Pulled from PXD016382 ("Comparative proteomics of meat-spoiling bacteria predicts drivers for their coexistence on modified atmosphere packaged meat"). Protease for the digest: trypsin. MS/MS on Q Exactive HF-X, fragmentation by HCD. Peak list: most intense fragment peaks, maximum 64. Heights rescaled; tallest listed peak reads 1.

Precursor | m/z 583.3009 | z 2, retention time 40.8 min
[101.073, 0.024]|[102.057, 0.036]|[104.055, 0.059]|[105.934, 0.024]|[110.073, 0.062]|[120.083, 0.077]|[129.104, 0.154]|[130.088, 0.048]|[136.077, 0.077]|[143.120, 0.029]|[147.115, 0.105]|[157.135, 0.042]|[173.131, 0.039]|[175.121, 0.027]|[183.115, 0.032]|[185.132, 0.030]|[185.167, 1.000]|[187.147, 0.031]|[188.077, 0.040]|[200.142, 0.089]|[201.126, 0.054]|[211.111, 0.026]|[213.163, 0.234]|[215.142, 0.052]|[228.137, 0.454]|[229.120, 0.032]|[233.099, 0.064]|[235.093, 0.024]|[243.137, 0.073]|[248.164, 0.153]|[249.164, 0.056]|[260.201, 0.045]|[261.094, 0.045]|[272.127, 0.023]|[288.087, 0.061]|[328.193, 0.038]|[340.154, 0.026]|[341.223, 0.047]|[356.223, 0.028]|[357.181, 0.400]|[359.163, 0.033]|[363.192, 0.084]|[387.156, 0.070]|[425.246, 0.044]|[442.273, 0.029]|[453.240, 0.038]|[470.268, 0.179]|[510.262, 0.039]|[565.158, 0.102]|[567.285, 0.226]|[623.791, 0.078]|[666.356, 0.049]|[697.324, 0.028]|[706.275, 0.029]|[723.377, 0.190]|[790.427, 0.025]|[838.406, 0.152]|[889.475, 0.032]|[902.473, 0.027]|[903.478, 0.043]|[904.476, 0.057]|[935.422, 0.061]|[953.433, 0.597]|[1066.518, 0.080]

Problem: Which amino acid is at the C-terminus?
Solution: Lysine, K.

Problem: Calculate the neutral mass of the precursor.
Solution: Multiplying (m/z − 1.00728) by 2 gives a neutral mass of 1164.587 Da.

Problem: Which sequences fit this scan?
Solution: VIDDGVGFDTK [99%]

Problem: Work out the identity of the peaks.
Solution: 120.083 = Imm-F, 129.104 = y1-18, 130.088 = y1-17, 147.115 = y1, 185.167 = a2, 201.126 = int ID-28, 213.163 = b2, 229.120 = int ID, 248.164 = y2, 272.127 = int DGV, 288.087 = int DDG, 328.193 = b3, 363.192 = y3, 387.156 = int DDGV, 510.262 = y4, 567.285 = y5, 666.356 = y6, 723.377 = y7, 838.406 = y8, 935.422 = y9-18, 953.433 = y9, 1066.518 = y10

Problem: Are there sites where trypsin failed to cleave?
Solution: No site was missed.

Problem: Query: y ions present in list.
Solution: y1, y2, y3, y4, y5, y6, y7, y8, y9 and y10.

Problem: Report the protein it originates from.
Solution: Sensor histidine kinase (MX635_04825, A0AAW8R8N8, Carnobacterium divergens), residues 298 to 308; it is shared, with other genes numbering 1.

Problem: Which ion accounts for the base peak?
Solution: For m/z 185.167, the assignment is a2: the first 2 residues (VI), charge 1+, minus CO.